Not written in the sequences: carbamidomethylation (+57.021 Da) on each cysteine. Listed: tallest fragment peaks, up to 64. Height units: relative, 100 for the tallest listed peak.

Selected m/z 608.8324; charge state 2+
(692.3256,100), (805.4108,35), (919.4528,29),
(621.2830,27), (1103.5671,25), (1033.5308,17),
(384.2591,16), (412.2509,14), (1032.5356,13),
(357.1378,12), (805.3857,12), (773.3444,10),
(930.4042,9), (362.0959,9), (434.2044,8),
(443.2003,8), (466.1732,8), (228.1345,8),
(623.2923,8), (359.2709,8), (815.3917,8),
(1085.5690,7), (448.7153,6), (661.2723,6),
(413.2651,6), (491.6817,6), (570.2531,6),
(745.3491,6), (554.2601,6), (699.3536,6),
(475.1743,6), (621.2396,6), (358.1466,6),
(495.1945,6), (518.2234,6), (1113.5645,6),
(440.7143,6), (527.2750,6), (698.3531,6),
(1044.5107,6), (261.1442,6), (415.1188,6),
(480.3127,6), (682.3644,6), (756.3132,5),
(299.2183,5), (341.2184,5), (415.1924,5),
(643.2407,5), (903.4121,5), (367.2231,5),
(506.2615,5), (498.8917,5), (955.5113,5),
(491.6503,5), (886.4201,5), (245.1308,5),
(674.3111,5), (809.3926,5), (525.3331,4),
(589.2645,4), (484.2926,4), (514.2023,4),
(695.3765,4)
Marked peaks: 692.3256 -> y6, 805.4108 -> y7, 919.4528 -> y8, 621.2830 -> y5, 1103.5671 -> y10, 384.2591 -> a4, 412.2509 -> b4, 1032.5356 -> y9, 228.1345 -> internal LN, 1085.5690 -> y10-H2O, 341.2184 -> internal LNI, 506.2615 -> y4, 245.1308 -> internal ML, 674.3111 -> y6-H2O, 809.3926 -> b8-NH3, 525.3331 -> b5
Peptide candidates:
1. LALNIADDMLK, 99%
Modified residues: none | Molecular formula: C53H93N13O17S | Theoretical neutral mass: 1215.6533 Da | Mass error: -2.5 ppm | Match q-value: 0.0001 | Source protein: 2-amino-3-ketobutyrate coenzyme A ligase, mitochondrial (GCAT, Q0P5L8) | Taxon: Bos taurus | Order not fixed by the main ion series: D8-K11

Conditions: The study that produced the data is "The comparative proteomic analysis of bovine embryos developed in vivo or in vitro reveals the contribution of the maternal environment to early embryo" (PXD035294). The sample material stems from Bos taurus. Protease: trypsin. Instrument for these spectra: timsTOF.